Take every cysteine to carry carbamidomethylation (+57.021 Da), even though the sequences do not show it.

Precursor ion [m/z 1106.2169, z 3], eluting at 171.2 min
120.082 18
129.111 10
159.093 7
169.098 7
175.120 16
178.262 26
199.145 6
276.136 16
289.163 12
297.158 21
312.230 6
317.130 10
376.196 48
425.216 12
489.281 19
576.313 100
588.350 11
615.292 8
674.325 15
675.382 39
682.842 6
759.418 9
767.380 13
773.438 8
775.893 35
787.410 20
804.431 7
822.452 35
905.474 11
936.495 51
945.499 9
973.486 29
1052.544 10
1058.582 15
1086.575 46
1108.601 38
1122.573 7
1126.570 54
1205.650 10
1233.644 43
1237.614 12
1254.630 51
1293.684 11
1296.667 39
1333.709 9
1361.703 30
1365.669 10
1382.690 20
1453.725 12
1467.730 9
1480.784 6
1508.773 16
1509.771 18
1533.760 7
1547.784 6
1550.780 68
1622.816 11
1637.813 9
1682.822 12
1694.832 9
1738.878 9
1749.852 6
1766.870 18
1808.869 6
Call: GTSTGNRIWLFQFNGSPAQQW[Trp->Kynurenin]NFVSLSNR
How sure: 90%
PTMs: oxidation to kynurenine on W21
Error: +3.5 ppm
Bond coverage: 22 of 28
Species: Rhizobium etli
Order not shown by the fragments: G1-R7
Labelled peaks: 576.313: y5; 1550.780: y13; 1126.570: y9; 936.495: y8; 1254.630: y10; 376.196: y3; 1086.575: b10; 1233.644: b11; 675.382: y6; 822.452: y7; 775.893: y13²⁺; 1361.703: b12; 973.486: b9; 297.158: internal PAQ; 1382.690: y11; 787.410: b8; 489.281: y4; 120.082: immonium F; 1766.870: b16; 1509.771: b13+i; 175.120: y1; 1508.773: b13; 276.136: internal FQ; 1058.582: a10; 674.325: b7; 767.380: y13-NH3²⁺; 425.216: internal PAQQ; 1453.725: y12; 289.163: y2; 1622.816: b14; 1365.669: y11-NH3; 1205.650: a11; 945.499: a9; 759.418: a8; 1333.709: a12; 1694.832: y15; 1637.813: y14; 1738.878: a16; 615.292: internal PAQQW[Trp->Kynurenin]; 1533.760: y13-NH3; 159.093: immonium W; 169.098: internal PA; 1749.852: b16-NH3; 1480.784: a13; 682.842: y11-H2O²⁺; 1808.869: y16

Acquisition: The sample was obtained from Rhizobium etli CFN 42. Sample conditions: strain: CFN42; material: bacteroids from root nodules; setting: symbiosis with Phaseolus vulgaris; time: 18 days post-inoculation. The enzyme used for digestion was trypsin. Run on LTQ, fragmented with HCD.